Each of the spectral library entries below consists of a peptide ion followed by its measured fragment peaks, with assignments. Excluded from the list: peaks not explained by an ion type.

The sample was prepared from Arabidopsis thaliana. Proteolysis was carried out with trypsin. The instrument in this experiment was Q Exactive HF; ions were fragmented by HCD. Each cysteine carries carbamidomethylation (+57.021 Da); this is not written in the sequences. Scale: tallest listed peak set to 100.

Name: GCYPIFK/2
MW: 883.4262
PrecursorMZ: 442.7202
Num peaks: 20
120.081 42 F immonium
129.102 38 y1-H2O
130.086 19 y1-NH3
133.042 3 C(cam) immonium
136.076 85 Y immonium
147.113 28 y1
183.149 37 PI-CO internal
190.065 22 a2
211.144 48 PI internal
218.059 59 b2
233.129 16 YP-CO internal
252.663 3 y4(2+)
261.123 35 YP internal
276.172 14 y2-H2O
294.181 100 y2
358.212 20 PIF internal
374.208 11 YPI internal
407.265 11 y3
504.317 54 y4
667.381 30 y5
Assignment confidence: very strong